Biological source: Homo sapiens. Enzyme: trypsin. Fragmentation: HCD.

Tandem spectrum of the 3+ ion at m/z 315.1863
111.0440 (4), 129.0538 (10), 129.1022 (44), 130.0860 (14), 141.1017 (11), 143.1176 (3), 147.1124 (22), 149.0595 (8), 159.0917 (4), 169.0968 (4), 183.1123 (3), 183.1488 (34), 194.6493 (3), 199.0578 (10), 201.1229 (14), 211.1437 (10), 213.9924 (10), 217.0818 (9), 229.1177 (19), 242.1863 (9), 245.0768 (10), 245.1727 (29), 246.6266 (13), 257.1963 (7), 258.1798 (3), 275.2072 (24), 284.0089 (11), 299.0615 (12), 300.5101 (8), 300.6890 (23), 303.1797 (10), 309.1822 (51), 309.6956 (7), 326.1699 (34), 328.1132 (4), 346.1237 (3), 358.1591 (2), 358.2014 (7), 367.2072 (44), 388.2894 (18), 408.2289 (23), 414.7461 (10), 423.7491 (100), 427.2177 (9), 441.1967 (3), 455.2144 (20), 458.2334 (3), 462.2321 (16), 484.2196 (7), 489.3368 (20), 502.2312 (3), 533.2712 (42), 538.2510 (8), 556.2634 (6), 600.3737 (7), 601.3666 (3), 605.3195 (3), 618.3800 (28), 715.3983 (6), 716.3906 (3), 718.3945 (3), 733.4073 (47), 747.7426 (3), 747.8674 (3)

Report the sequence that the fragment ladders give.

The precursor appears at m/z 315.1863 with charge 3+; its neutral mass is 942.537 Da.

y ladder (C-terminus first), start = water + proton (19.018):
y1 147.1124: +128.0946 = K
y2 275.2072: +128.0948 = K
y3 388.2894: +113.0822 = L/I
y4 489.3368: +101.0474 = T
y5 618.3800: +129.0432 = E
y6 733.4073: +115.0273 = D
Gap from the last y ion to MH+: 210.14 = a gap, perhaps L/I + P

b ions: N-terminus first, starting mass one proton (1.007):
b2 211.1437: +210.1364 = a gap, perhaps L/I + P
b3 326.1699: +115.0262 = D
b4 455.2144: +129.0445 = E
b5 556.2634: +101.0490 = T
MH+ less water exceeds the last b ion by 369.27, corresponding to a gap, left open

What the steps support is <gap 210.1364>DETLKK; they leave the rest open. Any L could be I.

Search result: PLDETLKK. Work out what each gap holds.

PL weighs 210.137, for the gap of 210.1364.
Whole peptide: calculated 942.539 Da, measured 942.537.

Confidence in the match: 0.99
Explained peaks:
147.1124 → y1 +K
275.2072 → y2 +K
388.2894 → y3 +L
194.6493 → y3 2+
489.3368 → y4 +T
245.1727 → y4 2+
618.3800 → y5 +E
309.6956 → y5 2+
733.4073 → y6 +D
367.2072 → y6 2+
423.7491 → y7 2+ +L
211.1437 → b2 +PL
326.1699 → b3 +D
455.2144 → b4 +E
556.2634 → b5 +T
129.1022 → y1-H2O
130.0860 → y1-NH3
257.1963 → y2-H2O
258.1798 → y2-NH3
600.3737 → y5-H2O
300.6890 → y5-H2O 2+
715.3983 → y6-H2O
358.2014 → y6-H2O 2+
414.7461 → y7-H2O 2+
538.2510 → b5-H2O
183.1488 → a2
427.2177 → a4
309.1822 → p-H2O 3+
201.1229 → int. LD-CO
217.0818 → int. DE-CO
229.1177 → int. LD
242.1863 → int. LK
245.0768 → int. DE
328.1132 → int. DET-H2O
346.1237 → int. DET
358.1591 → int. LDE